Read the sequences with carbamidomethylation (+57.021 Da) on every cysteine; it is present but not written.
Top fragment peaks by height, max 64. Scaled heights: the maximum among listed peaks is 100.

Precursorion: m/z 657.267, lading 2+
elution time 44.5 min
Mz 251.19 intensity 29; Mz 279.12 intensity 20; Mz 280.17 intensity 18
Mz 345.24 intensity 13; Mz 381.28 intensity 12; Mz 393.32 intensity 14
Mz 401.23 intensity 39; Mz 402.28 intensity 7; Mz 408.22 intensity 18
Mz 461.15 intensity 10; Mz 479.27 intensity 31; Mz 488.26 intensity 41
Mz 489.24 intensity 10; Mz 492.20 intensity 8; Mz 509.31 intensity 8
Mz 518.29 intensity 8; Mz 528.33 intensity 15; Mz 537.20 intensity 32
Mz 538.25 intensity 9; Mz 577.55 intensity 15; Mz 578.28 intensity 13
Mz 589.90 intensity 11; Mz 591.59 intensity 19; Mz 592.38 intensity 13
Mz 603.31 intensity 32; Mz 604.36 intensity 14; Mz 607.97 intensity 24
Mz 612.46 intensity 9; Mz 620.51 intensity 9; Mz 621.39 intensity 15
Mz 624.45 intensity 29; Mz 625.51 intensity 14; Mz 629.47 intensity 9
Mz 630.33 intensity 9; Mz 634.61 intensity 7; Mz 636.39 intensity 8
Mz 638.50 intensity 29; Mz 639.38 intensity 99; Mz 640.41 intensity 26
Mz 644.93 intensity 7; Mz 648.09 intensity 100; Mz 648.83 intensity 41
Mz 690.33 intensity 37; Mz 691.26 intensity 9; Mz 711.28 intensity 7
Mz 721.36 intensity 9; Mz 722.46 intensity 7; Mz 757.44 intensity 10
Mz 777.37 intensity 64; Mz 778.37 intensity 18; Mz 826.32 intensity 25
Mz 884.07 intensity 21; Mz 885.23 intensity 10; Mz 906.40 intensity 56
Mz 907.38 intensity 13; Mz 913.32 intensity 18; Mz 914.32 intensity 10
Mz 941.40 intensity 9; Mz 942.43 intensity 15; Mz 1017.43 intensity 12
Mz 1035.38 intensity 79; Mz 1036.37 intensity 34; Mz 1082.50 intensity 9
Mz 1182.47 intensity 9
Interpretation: MFEESSDSPER
Estimated confidence: 0.99
Other possibilities: nothing close
Modified residues: none
Molecular formula: C53H80N14O23S
Intensity explained: 55%
Protein's organism: Magallana gigas
Observed mass: 1312.519 Da
Explained peaks:
| m/z | ion |
|---|---|
| 251.19 | a2 |
| 279.12 | b2 |
| 401.23 | y3 |
| 402.28 | y3 13C |
| 408.22 | b3 |
| 488.26 | y4 |
| 489.24 | y4 13C |
| 518.29 | y9 2+ |
| 537.20 | b4 |
| 538.25 | b4 13C |
| 603.31 | y5 |
| 604.36 | y5 13C |
| 648.09 | p-H2O 2+ |
| 690.33 | y6 |
| 691.26 | y6 13C |
| 711.28 | b6 |
| 777.37 | y7 |
| 778.37 | y7 13C |
| 826.32 | b7 |
| 906.40 | y8 |
| 907.38 | y8 13C |
| 913.32 | b8 |
| 914.32 | b8 13C |
| 1017.43 | y9-H2O |
| 1035.38 | y9 |
| 1036.37 | y9 13C |
| 1182.47 | y10 |

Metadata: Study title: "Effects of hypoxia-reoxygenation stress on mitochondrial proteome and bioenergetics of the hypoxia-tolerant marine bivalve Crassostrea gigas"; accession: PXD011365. The sample comes from Magallana gigas. Experimental condition: material: gill mitochondria; extract: phosphoprotein-enriched mitochondrial proteins. Proteins were subjected to digestion with trypsin. Fragmentation type: CID. Fragment tolerance: 0.5 m/z.